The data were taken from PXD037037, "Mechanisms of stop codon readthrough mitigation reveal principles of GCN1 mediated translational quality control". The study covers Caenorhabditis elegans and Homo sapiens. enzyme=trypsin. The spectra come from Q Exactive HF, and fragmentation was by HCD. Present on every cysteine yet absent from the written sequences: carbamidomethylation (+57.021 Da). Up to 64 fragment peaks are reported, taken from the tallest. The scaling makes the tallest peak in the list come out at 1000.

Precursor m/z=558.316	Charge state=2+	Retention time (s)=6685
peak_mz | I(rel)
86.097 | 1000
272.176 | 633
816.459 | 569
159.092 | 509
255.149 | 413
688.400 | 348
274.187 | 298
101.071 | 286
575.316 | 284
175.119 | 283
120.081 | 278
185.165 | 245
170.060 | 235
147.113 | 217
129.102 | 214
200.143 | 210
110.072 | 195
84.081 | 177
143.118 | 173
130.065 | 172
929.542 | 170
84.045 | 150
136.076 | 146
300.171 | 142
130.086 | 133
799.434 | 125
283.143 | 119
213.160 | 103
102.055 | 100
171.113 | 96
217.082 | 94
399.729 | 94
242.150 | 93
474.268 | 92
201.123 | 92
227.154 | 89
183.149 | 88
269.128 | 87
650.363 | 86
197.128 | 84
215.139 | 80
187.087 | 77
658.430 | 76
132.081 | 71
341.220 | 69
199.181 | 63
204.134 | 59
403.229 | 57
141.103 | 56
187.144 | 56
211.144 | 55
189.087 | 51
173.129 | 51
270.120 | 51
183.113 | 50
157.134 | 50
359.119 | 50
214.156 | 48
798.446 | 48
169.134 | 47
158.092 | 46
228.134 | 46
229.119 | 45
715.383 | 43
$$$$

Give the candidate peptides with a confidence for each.
WLQLTAEVR
Certainty: confident
Alternative assignments: none found

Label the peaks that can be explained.
immonium E-18 (84.045), immonium L/I (86.097), immonium Q (101.071), immonium E (102.055), y(1)-17 (158.092), immonium W (159.092), y(1) (175.119), LT-28 internal (187.144), LT-18 internal (197.128), EV-28 internal (201.123), LQ-28 internal (214.156), LT internal (215.139), EV internal (229.119), LQ internal (242.150), a(2) (272.176), y(2) (274.187), b(2) (300.171), y(7)-18^2+ (399.729), y(3) (403.229), y(4) (474.268), y(5) (575.316), y(6) (688.400), y(7)-18 (798.446), y(7)-17 (799.434), y(7) (816.459), y(8) (929.542)

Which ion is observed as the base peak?
The ion observed at m/z 86.097 is immonium L/I. It represents the immonium ion of leucine or isoleucine.

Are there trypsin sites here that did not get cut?
None present.

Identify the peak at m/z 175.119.
The ion observed at m/z 175.119 is y(1). It represents the last residue (R), charge 1+.

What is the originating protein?
Importin N-terminal domain-containing protein (imb-1, Q9BIB8, Caenorhabditis elegans), residues 86 to 94.